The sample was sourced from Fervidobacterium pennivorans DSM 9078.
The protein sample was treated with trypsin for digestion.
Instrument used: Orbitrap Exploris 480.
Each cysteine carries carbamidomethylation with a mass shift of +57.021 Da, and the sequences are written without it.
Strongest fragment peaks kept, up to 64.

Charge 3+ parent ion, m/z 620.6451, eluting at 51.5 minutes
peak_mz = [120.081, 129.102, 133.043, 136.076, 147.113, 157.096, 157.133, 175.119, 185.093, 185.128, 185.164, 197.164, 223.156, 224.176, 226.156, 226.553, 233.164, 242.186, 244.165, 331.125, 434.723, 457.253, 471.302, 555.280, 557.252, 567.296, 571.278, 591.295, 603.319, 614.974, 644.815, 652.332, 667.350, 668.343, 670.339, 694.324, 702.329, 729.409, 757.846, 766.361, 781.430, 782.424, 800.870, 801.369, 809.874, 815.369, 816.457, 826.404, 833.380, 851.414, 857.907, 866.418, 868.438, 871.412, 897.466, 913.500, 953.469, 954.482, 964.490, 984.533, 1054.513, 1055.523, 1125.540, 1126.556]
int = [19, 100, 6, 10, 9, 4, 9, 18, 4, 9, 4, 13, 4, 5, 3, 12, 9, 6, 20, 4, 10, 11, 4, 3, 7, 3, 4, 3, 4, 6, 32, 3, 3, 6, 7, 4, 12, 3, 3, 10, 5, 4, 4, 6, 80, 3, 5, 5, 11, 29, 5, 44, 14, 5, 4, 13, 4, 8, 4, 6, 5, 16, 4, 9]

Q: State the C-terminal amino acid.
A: It is arginine (R).

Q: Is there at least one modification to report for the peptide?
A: Nope.

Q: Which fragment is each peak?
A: 809.874 y12(2+); 866.418 y13(2+); 644.815 y9(2+); 851.414 y6-17; 120.081 Imm-F; 175.119 y1; 868.438 y6; 702.329 y10(2+); 766.361 y11(2+); 136.076 Imm-Y; 434.723 y6(2+); 133.043 Imm-C(cam); 242.186 b2; 614.974 p-17(3+); 801.369 y12-17(2+); 224.176 b2-18; 857.907 y13-17(2+); 571.278 y8(2+); 331.125 SQD internal; 800.870 y12-18(2+); 964.490 y7-17; 555.280 b5-17; 757.846 y11-17(2+); 591.295 y4-17

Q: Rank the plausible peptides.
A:
  KLSQDFCIPYYNRR - 0.99

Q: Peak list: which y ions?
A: y1, y6, y8, y9, y10, y11, y12 and y13.

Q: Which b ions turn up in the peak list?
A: b2.

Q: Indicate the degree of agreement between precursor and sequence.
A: Error -0.7 ppm vs. calculated m/z 620.6456.